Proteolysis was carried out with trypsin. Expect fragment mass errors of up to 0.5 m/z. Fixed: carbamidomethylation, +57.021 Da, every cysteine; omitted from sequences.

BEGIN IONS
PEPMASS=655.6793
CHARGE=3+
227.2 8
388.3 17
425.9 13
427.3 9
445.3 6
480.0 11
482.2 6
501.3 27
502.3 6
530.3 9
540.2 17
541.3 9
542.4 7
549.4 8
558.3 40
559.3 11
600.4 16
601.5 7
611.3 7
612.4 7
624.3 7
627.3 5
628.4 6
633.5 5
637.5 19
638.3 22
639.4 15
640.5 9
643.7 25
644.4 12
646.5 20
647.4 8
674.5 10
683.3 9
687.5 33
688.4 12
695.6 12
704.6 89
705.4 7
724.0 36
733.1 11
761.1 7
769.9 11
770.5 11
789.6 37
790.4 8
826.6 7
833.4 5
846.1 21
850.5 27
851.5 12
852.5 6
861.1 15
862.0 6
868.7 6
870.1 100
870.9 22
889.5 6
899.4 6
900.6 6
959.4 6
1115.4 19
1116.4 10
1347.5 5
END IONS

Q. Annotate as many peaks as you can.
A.
388.3	y3 +LQK
501.3	y4 +L
600.4	y5 +V
687.5	y6 +S
850.5	y7 +Y
425.9	y7++
704.6	y12++
769.9	y13++ +M
826.6	y14++ +L
870.1	y15++ +S
227.2	b2 +LI
427.3	b4 +SL
770.5	b7 +MPD
899.4	b8 +E
1115.4	b10 +SE
683.3	b12++ +YS
733.1	b13++ +V
789.6	b14++ +L
846.1	b15++ +L
833.4	y7-NH3
695.6	y12-H2O++
861.1	y15-H2O++
540.2	b5-H2O
549.4	b10-H2O++
674.5	b12-H2O++
724.0	b13-H2O++
530.3	a5
558.3	b5 or b10++
502.3	y4 13C
601.5	y5 13C
688.4	y6 13C
851.5	y7 13C
1116.4	b10 13C

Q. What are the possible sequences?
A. LISLMPDESEYSVLLQK
Reliability: 99%
Lower-ranked matches: none in contention

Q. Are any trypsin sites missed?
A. Count: 0.